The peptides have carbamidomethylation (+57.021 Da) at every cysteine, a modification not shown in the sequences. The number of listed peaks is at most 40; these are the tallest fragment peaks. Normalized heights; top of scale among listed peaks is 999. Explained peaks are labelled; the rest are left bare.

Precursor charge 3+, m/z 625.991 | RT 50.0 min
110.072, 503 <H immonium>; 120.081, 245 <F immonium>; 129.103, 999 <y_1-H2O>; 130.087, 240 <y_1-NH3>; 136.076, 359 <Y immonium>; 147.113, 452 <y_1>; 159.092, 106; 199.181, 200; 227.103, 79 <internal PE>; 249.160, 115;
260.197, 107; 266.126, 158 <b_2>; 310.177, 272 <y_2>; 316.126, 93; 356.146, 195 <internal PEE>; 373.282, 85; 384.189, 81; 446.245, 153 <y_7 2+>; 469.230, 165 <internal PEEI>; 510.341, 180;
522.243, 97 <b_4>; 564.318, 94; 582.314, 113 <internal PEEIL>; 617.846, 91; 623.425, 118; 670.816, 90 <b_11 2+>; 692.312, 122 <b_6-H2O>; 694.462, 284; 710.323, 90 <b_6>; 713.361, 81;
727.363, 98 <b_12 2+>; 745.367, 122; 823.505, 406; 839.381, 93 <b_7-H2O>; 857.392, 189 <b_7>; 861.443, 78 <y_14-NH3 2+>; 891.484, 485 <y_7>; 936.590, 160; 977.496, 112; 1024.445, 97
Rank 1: HQQQSTFKPEEILYK [99%]
Modifications: none
Molecular formula: C85H130N22O26
Calculated monoisotopic mass: 1874.9527 Da
Bond coverage: 9 of 14
Protein: SET domain-containing protein 9 (SETD9, Q8NE22)
Protein's organism: Homo sapiens
Precursor neutral mass: 1874.951 Da

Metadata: The sample was sourced from Homo sapiens. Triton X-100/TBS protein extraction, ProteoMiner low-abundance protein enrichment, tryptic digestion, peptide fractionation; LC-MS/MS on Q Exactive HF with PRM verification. The sample: material: bladder tissue; method: LC-MS/MS, Q Exactive HF. The protein sample was treated with trypsin for digestion. Fragmentation technique: HCD.